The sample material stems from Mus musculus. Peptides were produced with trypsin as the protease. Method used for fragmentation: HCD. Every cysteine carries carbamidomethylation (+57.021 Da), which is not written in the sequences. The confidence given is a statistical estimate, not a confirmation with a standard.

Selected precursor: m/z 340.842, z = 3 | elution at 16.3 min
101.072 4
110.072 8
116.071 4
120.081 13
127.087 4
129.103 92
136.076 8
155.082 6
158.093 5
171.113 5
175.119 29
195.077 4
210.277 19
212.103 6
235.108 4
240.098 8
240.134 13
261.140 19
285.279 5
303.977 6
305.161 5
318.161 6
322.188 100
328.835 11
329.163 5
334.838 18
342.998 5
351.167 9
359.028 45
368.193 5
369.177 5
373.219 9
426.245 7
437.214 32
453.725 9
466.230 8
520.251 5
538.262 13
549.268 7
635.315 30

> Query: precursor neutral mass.
1019.504 Da, found by subtracting 1.00728 from the m/z and multiplying the difference by 3.

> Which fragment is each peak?
322.188 y2; 437.214 y3; 635.315 y5; 175.119 y1; 334.838 precursor-H2O+++; 120.081 immonium F; 538.262 y4; 240.098 b2-H2O; 466.230 b4-NH3; 318.161 y5++; 158.093 y1-NH3; 305.161 y2-NH3; 369.177 b3-NH3; 368.193 b3-H2O; 520.251 y4-H2O; 101.072 a1

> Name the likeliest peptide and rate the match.
QEKPTDFR (99%)

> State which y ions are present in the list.
y1, y2, y3, y4 and y5.